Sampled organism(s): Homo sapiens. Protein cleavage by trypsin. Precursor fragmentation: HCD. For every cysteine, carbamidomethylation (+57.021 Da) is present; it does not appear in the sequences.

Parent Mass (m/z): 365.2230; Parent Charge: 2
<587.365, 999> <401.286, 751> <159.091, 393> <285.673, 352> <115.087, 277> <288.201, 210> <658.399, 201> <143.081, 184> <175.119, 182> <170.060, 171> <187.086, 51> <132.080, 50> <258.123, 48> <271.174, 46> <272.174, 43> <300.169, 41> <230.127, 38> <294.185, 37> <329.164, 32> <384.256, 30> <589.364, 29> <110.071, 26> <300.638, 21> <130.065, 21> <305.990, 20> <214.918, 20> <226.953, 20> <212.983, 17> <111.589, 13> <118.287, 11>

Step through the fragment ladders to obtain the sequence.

For precursor m/z 365.2230 and charge 2+: neutral mass 728.431 Da.

y series, read from the C-terminus, starting from water plus a proton (19.018):
y1 175.119: +156.101 = R
y2 288.201: +113.082 = L/I
y3 401.286: +113.085 = L/I
y4 587.365: +186.079 = W
y5 658.399: +71.034 = A
MH+ exceeds the last y ion by 71.04, corresponding to A

Beginning at a proton (1.007), read the b ions from the N-terminus:
b2 143.081: +142.074 = a gap consistent with A + A
b3 329.164: +186.083 = W
Spacing between the final b ion and MH+ minus water: 382.26 = unidentified residues

With a calculated mass of 728.433 Da, AAWLLR is the matched peptide. The mass differences alone cannot distinguish L from I.

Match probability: 98%
Marked peaks:
mz,ion
175.12,y1
288.20,y2
401.29,y3
587.37,y4
294.19,y4 2+
658.40,y5
143.08,b2
329.16,b3
271.17,y2-NH3
384.26,y3-NH3
285.67,y4-NH3 2+
115.09,a2
230.13,int. AW-CO
258.12,int. AW
272.17,int. WL-CO
300.17,int. WL
159.09,imm W